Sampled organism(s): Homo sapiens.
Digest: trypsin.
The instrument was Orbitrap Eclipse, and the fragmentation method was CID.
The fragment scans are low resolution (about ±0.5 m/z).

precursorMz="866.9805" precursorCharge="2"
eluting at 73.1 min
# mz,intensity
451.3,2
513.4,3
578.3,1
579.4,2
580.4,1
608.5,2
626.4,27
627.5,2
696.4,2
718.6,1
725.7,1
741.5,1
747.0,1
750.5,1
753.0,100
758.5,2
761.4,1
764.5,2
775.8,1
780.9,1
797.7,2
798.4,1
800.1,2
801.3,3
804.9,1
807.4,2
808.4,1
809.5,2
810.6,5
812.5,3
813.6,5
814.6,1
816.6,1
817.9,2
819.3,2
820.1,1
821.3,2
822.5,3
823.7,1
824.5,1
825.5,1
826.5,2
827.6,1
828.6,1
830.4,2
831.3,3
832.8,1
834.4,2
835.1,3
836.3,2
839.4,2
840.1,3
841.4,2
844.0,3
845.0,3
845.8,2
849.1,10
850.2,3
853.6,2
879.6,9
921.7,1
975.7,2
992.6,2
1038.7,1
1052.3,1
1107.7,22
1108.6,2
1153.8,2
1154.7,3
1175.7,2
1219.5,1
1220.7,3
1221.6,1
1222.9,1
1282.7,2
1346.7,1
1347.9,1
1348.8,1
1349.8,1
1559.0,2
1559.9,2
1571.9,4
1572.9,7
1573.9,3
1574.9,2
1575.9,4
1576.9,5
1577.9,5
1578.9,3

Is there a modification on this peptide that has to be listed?
Yes. To report: acetylation on the N-terminus and a TMTpro tag on K4.

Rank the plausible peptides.
(ac)-ADPK(tmtpro)YADLPGIAR [0.99]

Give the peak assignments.
513.4 = y5, 626.4 = y6, 812.5 = y8, 753.0 = y11(2+), 810.6 = y12(2+), 992.6 = b6, 1107.7 = b7, 1220.7 = b8, 608.5 = y6-H2O, 627.5 = y6+i, 1108.6 = b7+i, 1221.6 = b8+i